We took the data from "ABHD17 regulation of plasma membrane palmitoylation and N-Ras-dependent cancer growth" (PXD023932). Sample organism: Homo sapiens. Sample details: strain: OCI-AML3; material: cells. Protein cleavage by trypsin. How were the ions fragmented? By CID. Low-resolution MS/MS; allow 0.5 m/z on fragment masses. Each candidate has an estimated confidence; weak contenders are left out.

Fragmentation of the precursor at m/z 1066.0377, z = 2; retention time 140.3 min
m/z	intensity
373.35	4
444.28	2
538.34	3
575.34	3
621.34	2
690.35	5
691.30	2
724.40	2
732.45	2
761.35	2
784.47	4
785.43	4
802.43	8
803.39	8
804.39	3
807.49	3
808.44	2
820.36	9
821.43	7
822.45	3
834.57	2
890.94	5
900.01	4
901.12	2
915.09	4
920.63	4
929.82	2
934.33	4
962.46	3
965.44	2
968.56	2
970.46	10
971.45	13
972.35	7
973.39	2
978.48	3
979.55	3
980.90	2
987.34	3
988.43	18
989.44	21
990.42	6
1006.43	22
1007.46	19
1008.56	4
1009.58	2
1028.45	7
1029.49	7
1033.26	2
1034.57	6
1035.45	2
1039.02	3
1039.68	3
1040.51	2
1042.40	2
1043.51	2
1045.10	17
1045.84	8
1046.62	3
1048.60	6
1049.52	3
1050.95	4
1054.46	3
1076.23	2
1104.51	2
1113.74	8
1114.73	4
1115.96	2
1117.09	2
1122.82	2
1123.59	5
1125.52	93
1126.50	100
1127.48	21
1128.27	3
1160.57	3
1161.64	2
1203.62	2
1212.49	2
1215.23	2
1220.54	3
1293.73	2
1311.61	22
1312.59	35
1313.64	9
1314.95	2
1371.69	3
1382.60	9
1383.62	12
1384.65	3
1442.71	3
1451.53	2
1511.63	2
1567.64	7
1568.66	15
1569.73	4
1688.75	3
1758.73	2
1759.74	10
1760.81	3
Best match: TYSLVGQAWPGPLADMAPTR
Chance of being right: 99%
Modified residues: none
Molecular formula: C96H147N25O28S
Error: +1.9 ppm
Explained intensity: 37%
Backbone bonds with an ion: 12 of 19
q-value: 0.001
Protein: Linker for activation of T-cells family member 2 (LAT2, Q9GZY6)
Position in protein: 57-76
Organism: Homo sapiens
Neutral mass: 2130.061 Da
Stretches of unproven order: T1-V5, P12-L13, P18-R20
Fragment annotation:
1125.52	y11
1006.43	b9
1311.61	y12
989.44	b9-NH3
988.43	b9-H2O
971.45	y9
820.36	b8
1382.60	y13
802.43	b8-H2O
1567.64	y15
972.35	y9 M+1
1028.45	y10
990.42	b9-NH3 M+1
690.35	y6
1160.57	b11
978.48	a9
575.34	y5
761.35	y7
1161.64	b11 M+1
444.28	y4
1758.73	b17
732.45	b7-NH3
691.30	y6 M+1
621.34	b6